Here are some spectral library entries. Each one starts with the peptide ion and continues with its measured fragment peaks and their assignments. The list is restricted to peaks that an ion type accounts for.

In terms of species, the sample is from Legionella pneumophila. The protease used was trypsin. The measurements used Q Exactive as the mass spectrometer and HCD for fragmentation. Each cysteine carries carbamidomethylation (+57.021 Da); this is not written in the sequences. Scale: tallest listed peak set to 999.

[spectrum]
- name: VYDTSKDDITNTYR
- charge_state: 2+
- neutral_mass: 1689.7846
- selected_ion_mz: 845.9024
M/Z	rel_int	Annotation
136.076	516	immonium Y
175.119	251	y1
216.134	159	int. SK
217.082	133	int. DT
235.144	762	a2
263.139	297	b2
279.098	87	int. YD
338.182	98	y2
362.135	70	int. YDT-H2O
378.166	363	b3
380.145	92	int. YDT
439.230	90	y3
479.214	151	b4
548.236	100	b5-H2O
553.273	162	y4
563.281	111	y9^2
566.245	63	b5
606.796	155	y10^2
654.321	447	y5
657.321	398	y11^2
705.829	109	y12-H2O^2
714.834	539	y12^2
767.405	472	y6
787.360	76	y13-H2O^2
796.366	482	y13^2
809.368	123	b7
836.895	329	p-H2O^2
882.432	465	y7
924.396	136	b8
997.459	999	y8
1125.555	434	y9
1212.586	552	y10
1313.634	236	y11
1428.661	360	y12
How sure: near certain

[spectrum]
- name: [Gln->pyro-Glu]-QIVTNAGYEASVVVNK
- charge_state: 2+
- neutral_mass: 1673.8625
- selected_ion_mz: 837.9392
M/Z	rel_int	Annotation
129.102	235	y1-H2O
130.086	84	y1-NH3
136.076	167	immonium Y
147.113	184	y1
173.129	70	int. VT-CO
183.113	92	int. VT-H2O
201.124	236	int. VT
216.098	254	int. TN
261.156	763	y2
287.135	72	int. TNA
296.197	157	a3
324.192	402	b3
360.224	675	y3
407.229	312	b4-H2O
425.240	325	b4
459.293	643	y4
521.271	162	b5-H2O
558.362	73	y5
610.320	999	b6
645.395	382	y6
650.315	206	b7-NH3
667.342	195	b7
716.432	353	y7
845.474	535	y8
1008.537	249	y9
1065.560	879	y10
1136.594	410	y11
1250.638	251	y12
How sure: near certain